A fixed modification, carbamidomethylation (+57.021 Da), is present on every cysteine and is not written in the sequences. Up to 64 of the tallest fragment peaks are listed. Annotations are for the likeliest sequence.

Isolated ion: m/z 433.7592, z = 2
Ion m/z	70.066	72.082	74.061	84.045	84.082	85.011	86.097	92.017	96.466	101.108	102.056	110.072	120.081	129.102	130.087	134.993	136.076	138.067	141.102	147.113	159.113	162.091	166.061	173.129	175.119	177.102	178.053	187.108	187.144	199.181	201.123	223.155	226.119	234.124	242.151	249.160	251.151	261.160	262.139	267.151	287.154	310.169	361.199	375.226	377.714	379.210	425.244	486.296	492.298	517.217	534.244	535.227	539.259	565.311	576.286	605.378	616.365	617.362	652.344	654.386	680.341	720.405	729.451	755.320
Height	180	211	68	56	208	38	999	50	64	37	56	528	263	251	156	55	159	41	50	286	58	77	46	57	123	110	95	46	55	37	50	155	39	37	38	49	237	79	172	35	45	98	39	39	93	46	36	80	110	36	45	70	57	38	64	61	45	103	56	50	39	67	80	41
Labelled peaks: imm. Q-NH3 84.045 | imm. K-NH3 84.082 | imm. L/I 86.097 | imm. K 101.108 | imm. H 110.072 | y1-H2O 129.102 | y1-NH3 130.087 | y1 147.113 | a2 223.155 | int LQ 242.151 | b2 251.151 | y2 262.139 | b3-H2O 361.199 | y3 375.226 | b3 379.210 | precursor-NH3++ 425.244 | b4 492.298 | b5 605.378 | y5 616.365 | b6 720.405 | y6 729.451
Suggested sequence: HLQLIDK (0.99)
Monoisotopic mass: 865.5022 Da | Error: +2.0 ppm | Matched intensity: 54% | Cleavages seen: 6 of 6 | Taxon: Pristionchus pacificus | Precursor neutral mass: 865.504 Da

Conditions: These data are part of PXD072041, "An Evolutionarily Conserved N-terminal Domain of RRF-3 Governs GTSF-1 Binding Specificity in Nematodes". Species listed for the study: Caenorhabditis briggsae and Pristionchus pacificus. Sample details: material: whole animals (gravid adults); genotype: wild type; treatment: IgG control (rabbit IgG); time: adult; extract: immunoprecipitation. The proteins were cleaved with trypsin. Recorded with HCD fragmentation (instrument: Q Exactive Plus).